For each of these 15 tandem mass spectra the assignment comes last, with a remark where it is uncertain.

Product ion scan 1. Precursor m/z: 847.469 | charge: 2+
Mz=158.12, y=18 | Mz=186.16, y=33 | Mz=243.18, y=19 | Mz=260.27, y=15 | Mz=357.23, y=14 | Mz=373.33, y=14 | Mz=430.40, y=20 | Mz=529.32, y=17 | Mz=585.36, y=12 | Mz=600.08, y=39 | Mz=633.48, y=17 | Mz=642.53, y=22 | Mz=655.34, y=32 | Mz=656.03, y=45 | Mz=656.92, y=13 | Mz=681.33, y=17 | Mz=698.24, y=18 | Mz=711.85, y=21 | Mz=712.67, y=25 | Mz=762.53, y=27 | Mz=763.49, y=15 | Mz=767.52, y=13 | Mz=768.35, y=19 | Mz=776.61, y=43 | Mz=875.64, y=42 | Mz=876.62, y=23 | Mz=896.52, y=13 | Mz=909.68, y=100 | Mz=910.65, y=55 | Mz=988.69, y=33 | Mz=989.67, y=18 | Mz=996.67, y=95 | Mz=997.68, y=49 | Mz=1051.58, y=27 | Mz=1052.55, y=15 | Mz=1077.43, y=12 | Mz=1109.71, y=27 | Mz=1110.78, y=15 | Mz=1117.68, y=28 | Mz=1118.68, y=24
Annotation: 260.27 [y2 +LK]; 373.33 [y3 +L]; 430.40 [y4 +G]; 529.32 [y5 +V]; 642.53 [y6 +I]; 909.68 [y9 +PAV]; 996.67 [y10 +S]; 1109.71 [y11 +L]; 186.16 [b2 +NA]; 243.18 [b3 +G]; 357.23 [b4 +N]; 585.36 [b5 +C[+125.0477]]; 698.24 [b6 +L]; 1052.55 [b10]; 681.33 [b6-NH3]; 767.52 [b7-H2O]; 768.35 [b7-NH3]; 158.12 [a2]; 910.65 [y9 13C]; 997.68 [y10 13C]; 1110.78 [y11 13C]
Proposed peptide: NAGNC[+125.0477]LSPAVIVGLLK (0.90)
Neutral mass: 1692.923 Da

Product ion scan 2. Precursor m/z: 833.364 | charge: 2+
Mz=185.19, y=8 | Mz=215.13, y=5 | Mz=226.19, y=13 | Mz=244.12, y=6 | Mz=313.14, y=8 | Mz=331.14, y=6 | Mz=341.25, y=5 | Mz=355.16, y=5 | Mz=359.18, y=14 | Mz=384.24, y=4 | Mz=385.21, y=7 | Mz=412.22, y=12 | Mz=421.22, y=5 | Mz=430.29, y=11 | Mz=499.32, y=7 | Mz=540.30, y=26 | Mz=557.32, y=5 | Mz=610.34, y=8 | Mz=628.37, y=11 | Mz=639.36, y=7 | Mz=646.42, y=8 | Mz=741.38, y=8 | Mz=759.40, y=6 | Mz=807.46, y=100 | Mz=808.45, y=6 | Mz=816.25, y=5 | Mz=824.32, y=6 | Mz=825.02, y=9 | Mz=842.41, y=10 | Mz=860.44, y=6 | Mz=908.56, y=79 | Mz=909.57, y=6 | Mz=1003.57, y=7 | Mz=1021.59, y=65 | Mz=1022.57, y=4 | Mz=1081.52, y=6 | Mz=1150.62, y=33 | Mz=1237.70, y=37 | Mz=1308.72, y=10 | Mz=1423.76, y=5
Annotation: 610.34 [y4]; 1081.52 [y7 +C[+125.0477]DQ]; 185.19 [a2]; 557.32 [a5]; 824.32 [p-H2O 2+]
Proposed peptide: VLNEEC[+125.0477]DQNWYK (0.60); alternatively none of these (0.40)
Neutral mass: 1664.713 Da

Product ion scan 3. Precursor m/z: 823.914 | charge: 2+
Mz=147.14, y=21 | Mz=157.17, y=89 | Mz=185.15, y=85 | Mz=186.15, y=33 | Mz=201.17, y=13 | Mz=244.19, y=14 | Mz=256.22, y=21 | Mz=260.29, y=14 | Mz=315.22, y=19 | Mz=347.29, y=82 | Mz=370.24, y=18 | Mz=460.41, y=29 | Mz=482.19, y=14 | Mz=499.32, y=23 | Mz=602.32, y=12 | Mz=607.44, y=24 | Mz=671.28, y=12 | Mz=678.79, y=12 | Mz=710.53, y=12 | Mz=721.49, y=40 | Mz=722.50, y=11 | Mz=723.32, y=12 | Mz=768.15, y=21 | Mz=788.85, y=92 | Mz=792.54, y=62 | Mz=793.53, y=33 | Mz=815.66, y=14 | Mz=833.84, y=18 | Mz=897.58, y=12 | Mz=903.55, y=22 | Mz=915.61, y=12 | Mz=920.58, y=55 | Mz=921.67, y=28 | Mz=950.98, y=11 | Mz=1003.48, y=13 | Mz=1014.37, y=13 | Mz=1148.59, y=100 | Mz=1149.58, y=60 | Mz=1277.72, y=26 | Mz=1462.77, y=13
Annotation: 147.14 [y1 +K]; 260.29 [y2 +I]; 347.29 [y3 +S]; 460.41 [y4 +I]; 607.44 [y5 +F]; 721.49 [y6 +N]; 792.54 [y7 +A]; 920.58 [y8 +Q]; 1148.59 [y9 +C[+125.0477]]; 1277.72 [y10 +E]; 1462.77 [y12 +AN]; 788.85 [y13 2+ +I]; 185.15 [b2 +AI]; 256.22 [b3 +A]; 370.24 [b4 +N]; 499.32 [b5 +E]; 903.55 [y8-NH3]; 482.19 [b5-NH3]; 157.17 [a2]; 722.50 [y6 13C]; 793.53 [y7 13C]; 921.67 [y8 13C]; 1149.58 [y9 13C]
Proposed peptide: AIANEC[+125.0477]QANFISIK (0.90)
Neutral mass: 1645.813 Da

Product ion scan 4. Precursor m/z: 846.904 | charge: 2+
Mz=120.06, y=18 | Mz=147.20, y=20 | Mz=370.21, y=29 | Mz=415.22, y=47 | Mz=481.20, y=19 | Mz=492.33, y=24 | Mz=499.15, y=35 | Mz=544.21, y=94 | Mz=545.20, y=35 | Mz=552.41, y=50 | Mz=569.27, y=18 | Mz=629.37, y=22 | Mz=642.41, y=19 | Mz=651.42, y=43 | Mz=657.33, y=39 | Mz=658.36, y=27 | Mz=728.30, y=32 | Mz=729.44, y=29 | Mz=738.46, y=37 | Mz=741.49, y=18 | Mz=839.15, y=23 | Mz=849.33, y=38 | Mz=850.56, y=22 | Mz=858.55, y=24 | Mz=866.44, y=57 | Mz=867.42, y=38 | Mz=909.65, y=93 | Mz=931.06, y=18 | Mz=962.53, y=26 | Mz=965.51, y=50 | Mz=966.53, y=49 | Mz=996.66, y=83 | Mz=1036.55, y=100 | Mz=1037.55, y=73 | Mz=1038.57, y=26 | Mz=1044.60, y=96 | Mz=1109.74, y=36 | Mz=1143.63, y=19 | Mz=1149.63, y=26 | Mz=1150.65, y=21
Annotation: 147.20 [y1 +K]; 492.33 [y4 +DMV]; 738.46 [y6 +FV]; 866.44 [y7 +Q]; 965.51 [y8 +V]; 1036.55 [y9 +A]; 1149.63 [y10 +I]; 415.22 [b3 +C[+125.0477]GE]; 544.21 [b4 +E]; 657.33 [b5 +I]; 728.30 [b6 +A]; 629.37 [a5]; 120.06 [imm F]; 545.20 [b4 13C]; 867.42 [y7 13C]; 1037.55 [y9 13C]; 1150.65 [y10 13C]
Proposed peptide: C[+125.0477]GEEIAVQFVDMVK (0.90)
Neutral mass: 1691.793 Da

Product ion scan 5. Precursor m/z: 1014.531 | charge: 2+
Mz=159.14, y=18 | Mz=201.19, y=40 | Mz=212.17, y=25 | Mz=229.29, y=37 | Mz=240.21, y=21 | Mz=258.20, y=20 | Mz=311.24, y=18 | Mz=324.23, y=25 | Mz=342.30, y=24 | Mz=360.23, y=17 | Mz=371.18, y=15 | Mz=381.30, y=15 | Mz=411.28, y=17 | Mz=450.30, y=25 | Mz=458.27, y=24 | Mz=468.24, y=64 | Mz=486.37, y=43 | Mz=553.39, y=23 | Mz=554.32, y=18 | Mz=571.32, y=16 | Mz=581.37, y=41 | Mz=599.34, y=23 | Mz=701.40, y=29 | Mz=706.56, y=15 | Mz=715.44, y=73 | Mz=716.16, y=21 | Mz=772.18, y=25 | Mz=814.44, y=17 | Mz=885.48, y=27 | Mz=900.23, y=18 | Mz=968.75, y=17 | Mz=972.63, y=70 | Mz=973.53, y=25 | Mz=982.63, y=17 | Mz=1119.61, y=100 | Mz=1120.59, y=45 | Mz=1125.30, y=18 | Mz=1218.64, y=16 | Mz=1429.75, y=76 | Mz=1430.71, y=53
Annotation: 360.23 [y3 +NAR]; 701.40 [y5 +C[+125.0477]L]; 814.44 [y6 +L]; 885.48 [y7 +A]; 972.63 [y8 +S]; 1119.61 [y9 +F]; 1218.64 [y10 +V]; 1429.75 [y12 +PN]; 715.44 [y12 2+]; 772.18 [y13 2+ +L]; 229.29 [b2 +EV]; 342.30 [b3 +L]; 486.37 [b5 +GS]; 599.34 [b6 +L]; 706.56 [y12-H2O 2+]; 212.17 [b2-NH3]; 324.23 [b3-H2O]; 381.30 [b4-H2O]; 468.24 [b5-H2O]; 581.37 [b6-H2O]; 201.19 [a2]; 371.18 [a4]; 458.27 [a5]; 571.32 [a6]; 973.53 [y8 13C]; 1120.59 [y9 13C]; 1430.71 [y12 13C]
Proposed peptide: EVLGSLPNVFSALC[+125.0477]LNAR (0.90)
Neutral mass: 2027.047 Da

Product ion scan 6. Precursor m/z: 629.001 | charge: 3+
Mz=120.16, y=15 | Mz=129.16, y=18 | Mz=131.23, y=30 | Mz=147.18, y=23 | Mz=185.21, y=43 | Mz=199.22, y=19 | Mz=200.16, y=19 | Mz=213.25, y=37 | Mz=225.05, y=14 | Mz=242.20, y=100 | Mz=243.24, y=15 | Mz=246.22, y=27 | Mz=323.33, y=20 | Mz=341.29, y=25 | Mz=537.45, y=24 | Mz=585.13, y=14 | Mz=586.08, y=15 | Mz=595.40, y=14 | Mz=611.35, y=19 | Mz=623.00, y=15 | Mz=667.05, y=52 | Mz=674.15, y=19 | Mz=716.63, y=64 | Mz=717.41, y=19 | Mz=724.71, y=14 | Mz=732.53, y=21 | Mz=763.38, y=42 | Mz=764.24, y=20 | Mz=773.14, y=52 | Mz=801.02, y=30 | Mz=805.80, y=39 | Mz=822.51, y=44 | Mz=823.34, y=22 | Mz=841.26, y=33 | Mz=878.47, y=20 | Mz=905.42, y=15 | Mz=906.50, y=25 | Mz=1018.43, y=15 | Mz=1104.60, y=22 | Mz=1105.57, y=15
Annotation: 147.18 [y1 +K]; 246.22 [y2 +V]; 595.40 [y5 +SFD]; 732.53 [y6 +H]; 1104.60 [y10]; 667.05 [y11 2+ +C[+125.0477]]; 716.63 [y12 2+ +V]; 773.14 [y13 2+ +I]; 822.51 [y14 2+ +V]; 242.20 [b2 +LQ]; 341.29 [b3 +V]; 129.16 [y1-H2O]; 323.33 [b3-H2O]; 763.38 [b13 2+ or b6-H2O]; 120.16 [imm F]; 1105.57 [y10 13C]
Proposed peptide: LQVIVC[+125.0477]SATLHSFDVK (0.90)
Neutral mass: 1883.981 Da

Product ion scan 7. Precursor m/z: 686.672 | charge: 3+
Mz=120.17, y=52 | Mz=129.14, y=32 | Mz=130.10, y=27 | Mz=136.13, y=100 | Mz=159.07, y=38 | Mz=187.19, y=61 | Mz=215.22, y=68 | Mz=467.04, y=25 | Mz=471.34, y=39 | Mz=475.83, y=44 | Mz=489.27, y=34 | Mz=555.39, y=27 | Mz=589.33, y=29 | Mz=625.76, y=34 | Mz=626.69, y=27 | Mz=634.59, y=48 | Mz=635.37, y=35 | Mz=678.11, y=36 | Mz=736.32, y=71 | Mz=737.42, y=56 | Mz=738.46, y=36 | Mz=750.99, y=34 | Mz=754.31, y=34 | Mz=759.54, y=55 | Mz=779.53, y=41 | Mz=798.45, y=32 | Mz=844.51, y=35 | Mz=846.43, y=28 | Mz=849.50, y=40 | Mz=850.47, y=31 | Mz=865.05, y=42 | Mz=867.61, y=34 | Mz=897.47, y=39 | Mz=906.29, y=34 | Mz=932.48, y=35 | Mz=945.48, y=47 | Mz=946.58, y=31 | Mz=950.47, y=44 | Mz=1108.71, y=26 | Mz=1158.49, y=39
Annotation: 471.34 [y4]; 844.51 [y7 +DEE]; 945.48 [y8 +T]; 1108.71 [y9 +Y]; 589.33 [b4]; 736.32 [b5 +F]; 950.47 [b7 +IT]; 475.83 [b7 2+]; 932.48 [b7-H2O]; 467.04 [b7-H2O 2+]; 129.14 [a1 or y1-H2O]; 849.50 [y13 2+ or b6]; 120.17 [imm F]; 136.13 [imm Y]; 946.58 [y8 13C]
Proposed peptide: RGFC[+125.0477]FITYTDEEPVKK (0.90)
Neutral mass: 2056.994 Da

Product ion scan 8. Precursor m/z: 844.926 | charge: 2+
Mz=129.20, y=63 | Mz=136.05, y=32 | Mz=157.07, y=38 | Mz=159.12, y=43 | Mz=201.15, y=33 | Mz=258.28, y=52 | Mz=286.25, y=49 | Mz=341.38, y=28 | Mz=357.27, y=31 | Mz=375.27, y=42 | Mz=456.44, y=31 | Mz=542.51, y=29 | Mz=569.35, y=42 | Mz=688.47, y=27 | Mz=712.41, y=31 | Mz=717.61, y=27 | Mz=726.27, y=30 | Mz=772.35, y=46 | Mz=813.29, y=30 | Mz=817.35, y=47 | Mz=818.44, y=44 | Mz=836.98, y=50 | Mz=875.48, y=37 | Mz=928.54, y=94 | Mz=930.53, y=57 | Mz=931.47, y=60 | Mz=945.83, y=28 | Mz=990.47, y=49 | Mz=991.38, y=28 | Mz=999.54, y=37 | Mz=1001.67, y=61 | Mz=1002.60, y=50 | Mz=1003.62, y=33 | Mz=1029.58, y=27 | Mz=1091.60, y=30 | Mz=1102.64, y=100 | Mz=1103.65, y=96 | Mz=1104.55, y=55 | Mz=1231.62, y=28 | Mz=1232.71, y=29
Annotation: 375.27 [y3 +VEK]; 817.35 [y6 +TC[+125.0477]L]; 930.53 [y7 +L]; 1001.67 [y8 +A]; 1102.64 [y9 +T]; 1231.62 [y10 +E]; 157.07 [b2 +VG]; 286.25 [b3 +E]; 357.27 [b4 +A]; 688.47 [b7 +TET]; 569.35 [b6-H2O]; 258.28 [a3]; 129.20 [a2 or y1-H2O]; 1002.60 [y8 13C]
Proposed peptide: VGEATETALTC[+125.0477]LVEK (0.90)
Neutral mass: 1687.837 Da

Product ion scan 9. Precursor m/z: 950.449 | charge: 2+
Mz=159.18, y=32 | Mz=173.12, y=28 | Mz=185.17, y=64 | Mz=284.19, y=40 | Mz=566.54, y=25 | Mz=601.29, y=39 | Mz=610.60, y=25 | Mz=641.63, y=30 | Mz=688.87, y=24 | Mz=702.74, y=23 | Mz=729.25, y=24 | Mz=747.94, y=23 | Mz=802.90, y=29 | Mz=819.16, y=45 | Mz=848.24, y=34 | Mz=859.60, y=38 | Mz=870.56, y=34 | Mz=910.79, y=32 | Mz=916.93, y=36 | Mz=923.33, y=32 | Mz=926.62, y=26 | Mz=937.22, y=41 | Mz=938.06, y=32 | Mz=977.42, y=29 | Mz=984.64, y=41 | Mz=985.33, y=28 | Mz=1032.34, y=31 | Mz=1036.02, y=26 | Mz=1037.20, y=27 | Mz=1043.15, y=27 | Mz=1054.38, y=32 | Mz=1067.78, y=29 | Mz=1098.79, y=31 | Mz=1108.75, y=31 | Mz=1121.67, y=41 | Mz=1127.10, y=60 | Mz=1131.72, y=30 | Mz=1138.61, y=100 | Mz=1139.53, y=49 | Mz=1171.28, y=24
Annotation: 1138.61 [y10]; 185.17 [b2 +IA]; 284.19 [b3 +V]; 859.60 [b7]; 1121.67 [b9 +FD]; 1139.53 [y10 13C]
Proposed peptide: IAVYSC[+125.0477]PFDGMITETK (0.90)
Neutral mass: 1898.883 Da

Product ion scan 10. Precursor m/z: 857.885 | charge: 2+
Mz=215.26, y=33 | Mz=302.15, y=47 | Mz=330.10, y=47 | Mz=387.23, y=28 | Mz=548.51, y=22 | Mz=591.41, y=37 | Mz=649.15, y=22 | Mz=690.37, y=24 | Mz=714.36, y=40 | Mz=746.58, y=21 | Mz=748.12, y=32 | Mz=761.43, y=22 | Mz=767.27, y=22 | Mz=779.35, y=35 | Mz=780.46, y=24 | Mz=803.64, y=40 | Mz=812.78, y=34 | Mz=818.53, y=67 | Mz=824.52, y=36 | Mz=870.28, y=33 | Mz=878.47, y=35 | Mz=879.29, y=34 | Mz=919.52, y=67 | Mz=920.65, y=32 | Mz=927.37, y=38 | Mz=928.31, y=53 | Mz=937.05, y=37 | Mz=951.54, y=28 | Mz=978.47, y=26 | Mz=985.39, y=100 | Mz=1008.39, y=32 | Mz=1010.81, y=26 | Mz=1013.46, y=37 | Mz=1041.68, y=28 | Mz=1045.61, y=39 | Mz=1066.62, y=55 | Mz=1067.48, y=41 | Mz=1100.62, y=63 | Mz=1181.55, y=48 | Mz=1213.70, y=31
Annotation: 591.41 [y5]; 690.37 [y6 +V]; 761.43 [y7 +A]; 818.53 [y8 +G]; 919.52 [y9 +T]; 1066.62 [y10 +F]; 1181.55 [y11 +D]; 330.10 [b2 +TC[+125.0477]]; 387.23 [b3 +G]; 649.15 [b5 +FD]; 302.15 [a2]; 920.65 [y9 13C]; 1067.48 [y10 13C]
Proposed peptide: TC[+125.0477]GFDFTGAVEDISK (0.90)
Neutral mass: 1713.755 Da

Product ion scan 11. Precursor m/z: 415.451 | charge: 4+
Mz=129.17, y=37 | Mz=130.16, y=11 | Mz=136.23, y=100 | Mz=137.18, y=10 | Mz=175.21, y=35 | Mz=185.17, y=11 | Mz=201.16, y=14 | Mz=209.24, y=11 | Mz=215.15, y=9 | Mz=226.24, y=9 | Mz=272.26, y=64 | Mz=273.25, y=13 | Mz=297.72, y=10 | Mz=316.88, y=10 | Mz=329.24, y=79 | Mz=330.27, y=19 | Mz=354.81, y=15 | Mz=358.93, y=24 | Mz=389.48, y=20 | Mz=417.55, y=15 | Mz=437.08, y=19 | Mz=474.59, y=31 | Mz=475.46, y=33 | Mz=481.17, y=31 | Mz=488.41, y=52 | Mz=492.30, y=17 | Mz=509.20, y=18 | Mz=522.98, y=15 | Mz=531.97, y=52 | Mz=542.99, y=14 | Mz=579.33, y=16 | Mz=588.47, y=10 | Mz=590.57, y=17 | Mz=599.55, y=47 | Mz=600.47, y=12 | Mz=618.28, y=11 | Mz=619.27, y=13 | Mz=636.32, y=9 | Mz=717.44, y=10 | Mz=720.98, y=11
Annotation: 175.21 [y1 +R]; 272.26 [y2 +P]; 488.41 [b5]; 579.33 [y5-NH3]
Proposed peptide: GDLDSC[+125.0477]FSLPNIPR (0.90)
Neutral mass: 1657.775 Da

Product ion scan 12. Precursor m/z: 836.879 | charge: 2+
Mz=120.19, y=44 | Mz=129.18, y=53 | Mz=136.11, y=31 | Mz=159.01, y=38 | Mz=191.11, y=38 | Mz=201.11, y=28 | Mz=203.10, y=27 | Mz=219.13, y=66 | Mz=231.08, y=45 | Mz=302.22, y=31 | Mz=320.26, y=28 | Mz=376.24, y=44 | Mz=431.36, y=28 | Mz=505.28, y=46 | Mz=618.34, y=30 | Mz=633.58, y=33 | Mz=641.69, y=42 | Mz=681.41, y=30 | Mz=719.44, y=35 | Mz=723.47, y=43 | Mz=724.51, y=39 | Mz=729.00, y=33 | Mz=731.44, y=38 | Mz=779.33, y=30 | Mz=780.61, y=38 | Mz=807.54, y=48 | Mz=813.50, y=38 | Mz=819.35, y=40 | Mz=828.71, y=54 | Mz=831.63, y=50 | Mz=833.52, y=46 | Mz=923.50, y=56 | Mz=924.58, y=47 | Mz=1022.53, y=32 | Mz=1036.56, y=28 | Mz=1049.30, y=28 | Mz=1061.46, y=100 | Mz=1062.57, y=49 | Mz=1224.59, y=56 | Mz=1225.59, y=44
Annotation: 376.24 [y4]; 505.28 [y5 +E]; 618.34 [y6 +I]; 719.44 [y7 +T]; 833.52 [y8 +N]; 1061.46 [y9 +C[+125.0477]]; 1224.59 [y10 +Y]; 219.13 [b2 +FA]; 320.26 [b3 +T]; 129.18 [y1-H2O]; 431.36 [b4-H2O]; 191.11 [a2]; 201.11 [b2-H2O or y2-NH3]; 302.22 [b3-H2O or y3-NH3]; 136.11 [imm Y]; 1062.57 [y9 13C]; 1225.59 [y10 13C]
Proposed peptide: FATEYC[+125.0477]NTIEGTAK (0.90)
Neutral mass: 1671.743 Da

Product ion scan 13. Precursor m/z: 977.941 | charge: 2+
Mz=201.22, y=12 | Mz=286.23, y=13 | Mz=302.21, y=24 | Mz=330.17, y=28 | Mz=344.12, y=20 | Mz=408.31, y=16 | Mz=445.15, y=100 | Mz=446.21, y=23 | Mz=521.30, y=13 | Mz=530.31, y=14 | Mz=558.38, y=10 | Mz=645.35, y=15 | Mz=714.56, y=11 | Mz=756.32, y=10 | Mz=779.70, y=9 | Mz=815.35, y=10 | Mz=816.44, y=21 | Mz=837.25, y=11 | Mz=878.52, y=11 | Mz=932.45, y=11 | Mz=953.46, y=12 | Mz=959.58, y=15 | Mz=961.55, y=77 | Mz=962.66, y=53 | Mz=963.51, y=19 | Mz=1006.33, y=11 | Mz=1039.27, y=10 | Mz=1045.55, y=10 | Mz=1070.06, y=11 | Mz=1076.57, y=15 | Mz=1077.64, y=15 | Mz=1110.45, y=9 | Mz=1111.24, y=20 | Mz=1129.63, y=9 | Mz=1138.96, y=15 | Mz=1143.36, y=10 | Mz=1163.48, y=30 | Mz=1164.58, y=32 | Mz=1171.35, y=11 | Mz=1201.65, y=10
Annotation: 408.31 [y3 +NFK]; 521.30 [y4 +L]; 961.55 [y8]; 1076.57 [y9 +D]; 1163.48 [y10 +S]; 330.17 [b2 +TC[+125.0477]]; 445.15 [b3 +D]; 558.38 [b4 +I]; 645.35 [b5 +S]; 302.21 [a2]; 530.31 [a4]; 446.21 [b3 13C]; 962.66 [y8 13C]
Proposed peptide: TC[+125.0477]DISFSDPDDLLNFK (0.90)
Neutral mass: 1953.867 Da

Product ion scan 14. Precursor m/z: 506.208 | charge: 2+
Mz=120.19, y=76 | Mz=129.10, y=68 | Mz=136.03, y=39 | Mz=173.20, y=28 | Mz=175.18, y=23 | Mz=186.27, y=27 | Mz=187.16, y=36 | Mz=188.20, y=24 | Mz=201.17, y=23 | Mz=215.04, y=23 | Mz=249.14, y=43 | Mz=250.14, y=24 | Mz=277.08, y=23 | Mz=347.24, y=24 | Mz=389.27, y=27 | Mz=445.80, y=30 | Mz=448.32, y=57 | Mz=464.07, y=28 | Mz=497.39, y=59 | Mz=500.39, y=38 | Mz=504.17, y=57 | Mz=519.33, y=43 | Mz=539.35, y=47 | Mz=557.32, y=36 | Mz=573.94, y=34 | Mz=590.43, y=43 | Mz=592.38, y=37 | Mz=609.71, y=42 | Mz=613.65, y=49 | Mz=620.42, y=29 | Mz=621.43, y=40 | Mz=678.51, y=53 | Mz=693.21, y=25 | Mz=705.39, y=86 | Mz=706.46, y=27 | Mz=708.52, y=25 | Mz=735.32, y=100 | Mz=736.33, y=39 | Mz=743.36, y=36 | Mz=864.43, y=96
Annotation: 620.42 [y5]; 735.32 [y6 +D]; 864.43 [y7 +E]; 277.08 [b2 +FE]; 129.10 [y1-H2O]; 201.17 [y2-NH3]; 249.14 [a2]; 497.39 [p-H2O 2+]; 736.33 [y6 13C]
Proposed peptide: FEDC[+125.0477]SSAK (0.90)
Neutral mass: 1010.401 Da

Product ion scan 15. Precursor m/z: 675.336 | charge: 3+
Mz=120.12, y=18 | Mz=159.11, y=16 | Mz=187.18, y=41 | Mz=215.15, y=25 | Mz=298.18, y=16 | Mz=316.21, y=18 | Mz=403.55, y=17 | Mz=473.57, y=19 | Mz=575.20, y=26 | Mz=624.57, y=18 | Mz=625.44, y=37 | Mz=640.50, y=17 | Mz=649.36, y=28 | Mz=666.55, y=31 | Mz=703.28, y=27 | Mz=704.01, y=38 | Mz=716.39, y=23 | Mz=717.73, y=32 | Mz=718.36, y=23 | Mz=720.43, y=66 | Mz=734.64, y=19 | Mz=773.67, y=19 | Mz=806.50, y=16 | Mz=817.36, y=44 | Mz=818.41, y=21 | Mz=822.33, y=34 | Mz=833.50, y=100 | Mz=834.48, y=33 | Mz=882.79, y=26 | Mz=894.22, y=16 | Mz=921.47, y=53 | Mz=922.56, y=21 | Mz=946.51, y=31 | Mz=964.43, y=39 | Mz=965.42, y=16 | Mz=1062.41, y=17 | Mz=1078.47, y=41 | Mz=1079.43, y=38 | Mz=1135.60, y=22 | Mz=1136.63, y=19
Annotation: 716.39 [y5]; 817.36 [y6 +T]; 964.43 [y7 +F]; 1078.47 [y8 +N]; 649.36 [b7]; 720.43 [b8 +A]; 833.50 [b9 +L]; 946.51 [b10 +I]; 703.28 [b8-NH3]; 120.12 [imm F]; 818.41 [y6 13C]; 834.48 [b9 13C]; 965.42 [y7 13C]
Proposed peptide: VQAHAAAALINFTEDC[+125.0477]PK (0.90)
Neutral mass: 2022.986 Da

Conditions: The sample analysed here came from Homo sapiens. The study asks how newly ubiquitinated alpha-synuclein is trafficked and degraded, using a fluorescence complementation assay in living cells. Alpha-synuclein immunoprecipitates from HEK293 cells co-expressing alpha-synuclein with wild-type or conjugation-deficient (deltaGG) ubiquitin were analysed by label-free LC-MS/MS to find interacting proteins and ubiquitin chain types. Protease: trypsin. Expect fragment mass errors of up to 0.5 m/z.